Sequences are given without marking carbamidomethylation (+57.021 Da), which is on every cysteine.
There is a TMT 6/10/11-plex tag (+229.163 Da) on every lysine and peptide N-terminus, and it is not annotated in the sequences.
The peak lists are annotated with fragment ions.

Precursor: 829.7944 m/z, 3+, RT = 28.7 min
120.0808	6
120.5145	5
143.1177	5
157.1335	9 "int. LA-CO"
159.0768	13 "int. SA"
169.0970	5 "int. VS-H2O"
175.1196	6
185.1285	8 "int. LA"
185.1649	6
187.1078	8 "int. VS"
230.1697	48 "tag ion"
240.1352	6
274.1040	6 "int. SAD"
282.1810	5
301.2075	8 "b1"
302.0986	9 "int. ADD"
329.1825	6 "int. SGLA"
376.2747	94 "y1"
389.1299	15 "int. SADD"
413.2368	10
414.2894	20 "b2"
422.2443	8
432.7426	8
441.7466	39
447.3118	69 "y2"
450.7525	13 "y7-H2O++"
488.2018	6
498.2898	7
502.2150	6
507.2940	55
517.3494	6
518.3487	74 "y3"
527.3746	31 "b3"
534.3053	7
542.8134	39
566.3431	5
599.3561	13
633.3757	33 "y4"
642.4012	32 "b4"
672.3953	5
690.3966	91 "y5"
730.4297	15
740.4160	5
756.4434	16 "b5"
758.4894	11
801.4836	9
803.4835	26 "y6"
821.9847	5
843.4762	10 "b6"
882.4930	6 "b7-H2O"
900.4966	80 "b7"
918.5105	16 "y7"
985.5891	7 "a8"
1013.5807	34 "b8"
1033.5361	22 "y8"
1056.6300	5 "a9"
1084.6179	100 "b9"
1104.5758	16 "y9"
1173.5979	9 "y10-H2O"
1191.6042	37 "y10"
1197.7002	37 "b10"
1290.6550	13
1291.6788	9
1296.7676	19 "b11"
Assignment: AILDNSGLAIVSADDLGDAAK (prob. 99%)
Modifications: only the fixed ones; Molecular formula: C102[13C]8H185N25[15N]2O37; Theoretical neutral mass: 2486.3634 Da; Backbone bonds with an ion: 20 of 20; Organism: Qipengyuania flava; Order not shown by the fragments: none

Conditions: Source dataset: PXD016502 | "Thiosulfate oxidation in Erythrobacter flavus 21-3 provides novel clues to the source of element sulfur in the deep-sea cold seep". The biological material was derived from Qipengyuania flava. The study asks how the cold-seep bacterium Erythrobacter flavus 21-3, which lacks the Sox complex, oxidises thiosulfate and makes zero-valent sulfur. TMT proteomics compared cells grown in 2216E medium with or without 40 mM thiosulfate, harvested at 18 h and 36 h, in three biological replicates. Candidate genes were then tested with knockout mutants. Cells lysed in 8 M urea with sonication, reduced, alkylated and digested with trypsin; TMT labelled; high-pH reversed-phase fractionation into 18 fractions; nanoLC-MS/MS on a Q Exactive Plus with an EASY-nLC 1000. Experimental condition: strain: 21-3; genome: CP032228; material: cells; genotype: wild type; medium: 2216E marine broth in artificial seawater. Digestion of the proteins employed trypsin. Data were collected with HCD fragmentation on Q Exactive Plus.